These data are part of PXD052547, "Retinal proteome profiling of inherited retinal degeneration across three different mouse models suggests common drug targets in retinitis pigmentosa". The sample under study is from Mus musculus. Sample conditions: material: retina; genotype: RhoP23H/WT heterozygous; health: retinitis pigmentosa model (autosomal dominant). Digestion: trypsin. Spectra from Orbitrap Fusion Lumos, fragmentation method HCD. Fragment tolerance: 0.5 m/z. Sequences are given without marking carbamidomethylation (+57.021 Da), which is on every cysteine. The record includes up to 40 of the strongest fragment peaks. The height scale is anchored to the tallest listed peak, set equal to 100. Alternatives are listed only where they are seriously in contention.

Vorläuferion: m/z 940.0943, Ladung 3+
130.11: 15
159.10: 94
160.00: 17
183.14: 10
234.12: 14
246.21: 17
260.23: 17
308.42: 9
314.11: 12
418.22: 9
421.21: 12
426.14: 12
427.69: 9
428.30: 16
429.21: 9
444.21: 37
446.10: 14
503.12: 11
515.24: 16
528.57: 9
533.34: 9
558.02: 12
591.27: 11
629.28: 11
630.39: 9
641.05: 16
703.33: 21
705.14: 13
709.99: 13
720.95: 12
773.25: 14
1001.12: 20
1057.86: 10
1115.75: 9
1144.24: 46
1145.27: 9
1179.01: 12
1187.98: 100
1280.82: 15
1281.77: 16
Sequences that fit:
1. DGSWSGDNPDSPWHPESPQLANPLSK: 0.90
Molecular formula: C123H176N34O43; Calculated monoisotopic mass: 2817.2631 Da; Neutral mass: 2817.261 Da; Order not shown by the fragments: D1-S3, G6-D7, N8-H14, P15-L20, A21-N22, P23-L24, S25-K26
Fragment matches:
mz,ion
1187.98,b22^2
159.10,imm W
444.21,y4
260.23,b3
515.24,b5-H2O
641.05,y12^2
1280.82,y12
130.11,y1-NH3
234.12,y2
446.10,b4
705.14,b7
426.14,y4-H2O
629.28,y6
1057.86,y19^2
533.34,b5